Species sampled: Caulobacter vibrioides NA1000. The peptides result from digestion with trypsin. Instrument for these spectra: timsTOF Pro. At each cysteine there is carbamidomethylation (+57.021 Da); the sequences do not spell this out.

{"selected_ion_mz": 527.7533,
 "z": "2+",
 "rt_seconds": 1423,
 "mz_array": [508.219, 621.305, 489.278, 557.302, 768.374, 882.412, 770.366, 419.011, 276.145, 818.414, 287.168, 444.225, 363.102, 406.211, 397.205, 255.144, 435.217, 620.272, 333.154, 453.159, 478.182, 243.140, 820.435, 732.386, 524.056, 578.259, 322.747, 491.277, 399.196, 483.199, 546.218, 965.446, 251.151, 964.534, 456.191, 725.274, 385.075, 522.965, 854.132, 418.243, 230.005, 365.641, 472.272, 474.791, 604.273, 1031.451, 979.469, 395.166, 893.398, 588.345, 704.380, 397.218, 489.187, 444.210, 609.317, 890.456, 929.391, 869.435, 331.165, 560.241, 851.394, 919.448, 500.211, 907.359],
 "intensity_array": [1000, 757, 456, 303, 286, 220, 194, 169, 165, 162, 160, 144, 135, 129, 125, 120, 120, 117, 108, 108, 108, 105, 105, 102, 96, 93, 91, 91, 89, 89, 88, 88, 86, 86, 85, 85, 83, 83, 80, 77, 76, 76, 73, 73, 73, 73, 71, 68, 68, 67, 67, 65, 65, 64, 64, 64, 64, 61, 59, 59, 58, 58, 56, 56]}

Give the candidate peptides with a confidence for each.
TANFIGM(+15.99)ER
Reliability: 0.99

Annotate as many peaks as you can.
int. ANF = 333.154, y4+ = 508.219, y5-CH4SO+ = 557.302, y5-NH3+ = 604.273, y5+ = 621.305, y6+ = 768.374, y7-CH4SO+ = 818.414, y7+ = 882.412

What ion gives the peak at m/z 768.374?
m/z 768.374 is due to y6+, that is, the last 6 residues (FIGMER), charge 1+.

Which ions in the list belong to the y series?
y4, y5, y6 and y7.